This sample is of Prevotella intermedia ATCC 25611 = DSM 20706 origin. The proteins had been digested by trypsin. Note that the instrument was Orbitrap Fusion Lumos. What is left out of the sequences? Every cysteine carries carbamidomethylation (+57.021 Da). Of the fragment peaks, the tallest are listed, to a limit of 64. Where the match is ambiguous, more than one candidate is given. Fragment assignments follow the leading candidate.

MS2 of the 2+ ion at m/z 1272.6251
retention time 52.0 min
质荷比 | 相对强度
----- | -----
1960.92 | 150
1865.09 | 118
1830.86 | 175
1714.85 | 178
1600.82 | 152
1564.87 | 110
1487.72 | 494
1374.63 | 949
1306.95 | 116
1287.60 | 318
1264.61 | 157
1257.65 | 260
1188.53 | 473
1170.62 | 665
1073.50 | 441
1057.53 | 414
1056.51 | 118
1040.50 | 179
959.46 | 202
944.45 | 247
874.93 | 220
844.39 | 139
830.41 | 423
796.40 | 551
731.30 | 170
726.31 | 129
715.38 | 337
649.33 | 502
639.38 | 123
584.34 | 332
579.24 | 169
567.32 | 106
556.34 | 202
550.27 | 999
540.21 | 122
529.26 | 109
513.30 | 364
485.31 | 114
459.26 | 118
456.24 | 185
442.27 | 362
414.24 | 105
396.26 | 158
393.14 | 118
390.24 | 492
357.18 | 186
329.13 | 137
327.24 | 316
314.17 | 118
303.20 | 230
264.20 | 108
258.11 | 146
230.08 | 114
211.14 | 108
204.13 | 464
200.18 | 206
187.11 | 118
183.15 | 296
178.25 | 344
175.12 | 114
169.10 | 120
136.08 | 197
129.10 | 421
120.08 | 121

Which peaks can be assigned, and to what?
- y2 +GK, 204.13
- y3 +V, 303.20
- y4 +S, 390.24
- y5 +C, 550.27
- y6 +V, 649.33
- y7 +F, 796.40
- y8 +Y, 959.46
- y9 +N, 1073.50
- y10 +D, 1188.53
- y11 +V, 1287.60
- y12 +S, 1374.63
- y13 +I, 1487.72
- y15 +NL, 1714.85
- y17 +MD, 1960.92
- b3 +KVV, 327.24
- b4 +D, 442.27
- b5 +A, 513.30
- b6 +A, 584.34
- b7 +M, 715.38
- b8 +D, 830.41
- b9 +N, 944.45
- b10 +L, 1057.53
- b11 +I, 1170.62
- b12 +S, 1257.65
- b16²⁺, 874.93
- y1-H2O, 129.10
- y2-NH3, 187.11
- b2-NH3, 211.14
- b6-NH3, 567.32
- b10-NH3, 1040.50
- a2, 200.18
- a5, 485.31
- a6, 556.34
- int DN, 230.08
- int DAA, 258.11
- int VVD, 314.17
- int VDAA, 357.18
- int DNY, 393.14
- int DNLI, 456.24
- F immonium, 120.08
- Y immonium, 136.08

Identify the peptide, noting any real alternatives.
  KVVDAAMDNLISVDNYFVCSVGK, probability 99%